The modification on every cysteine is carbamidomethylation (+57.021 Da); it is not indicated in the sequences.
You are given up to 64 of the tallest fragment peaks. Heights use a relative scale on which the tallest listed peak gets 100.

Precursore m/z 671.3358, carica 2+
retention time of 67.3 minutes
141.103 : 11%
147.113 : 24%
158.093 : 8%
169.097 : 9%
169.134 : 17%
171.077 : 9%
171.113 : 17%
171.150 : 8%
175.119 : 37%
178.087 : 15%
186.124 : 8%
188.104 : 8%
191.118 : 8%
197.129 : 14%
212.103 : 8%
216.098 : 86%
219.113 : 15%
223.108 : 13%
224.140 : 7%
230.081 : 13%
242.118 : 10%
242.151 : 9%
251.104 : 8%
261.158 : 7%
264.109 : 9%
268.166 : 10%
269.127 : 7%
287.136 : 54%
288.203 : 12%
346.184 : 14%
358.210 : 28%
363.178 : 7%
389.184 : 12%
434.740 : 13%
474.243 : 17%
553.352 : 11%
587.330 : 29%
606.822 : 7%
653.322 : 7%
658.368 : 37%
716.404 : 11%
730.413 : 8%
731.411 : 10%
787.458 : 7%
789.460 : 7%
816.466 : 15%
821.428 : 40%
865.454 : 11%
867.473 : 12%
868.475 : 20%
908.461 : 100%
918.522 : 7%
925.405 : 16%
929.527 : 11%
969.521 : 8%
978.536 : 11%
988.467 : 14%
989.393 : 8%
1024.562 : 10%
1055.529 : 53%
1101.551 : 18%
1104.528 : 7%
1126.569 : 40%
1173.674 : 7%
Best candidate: TNAFSYALQGNR
Estimated confidence: probable
Modifications: none; Molecular formula: C58H88N18O19; Theoretical neutral mass: 1340.6473 Da; Error: +7.3 ppm; Explained intensity: 53%
Peak labels:
908.461	y8
216.098	b2
287.136	b3
1055.529	y9
821.428	y7
1126.569	y10
658.368	y6
175.119	y1
587.330	y5
474.243	y4
219.113	int. AF
346.184	y3
223.108	int. SY-CO
242.151	int. LQ
251.104	int. SY
191.118	int. AF-CO
158.093	y1-NH3
188.104	a2
269.127	b3-H2O

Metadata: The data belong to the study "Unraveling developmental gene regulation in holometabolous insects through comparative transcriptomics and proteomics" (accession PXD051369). The origin of the sample is Bombyx mori. Experimental condition: material: whole animal; time: pupa, day 3 post-pupation; stage: pupa. Digested with trypsin. Instrument used: Orbitrap Exploris 480. Fragmentation used: HCD.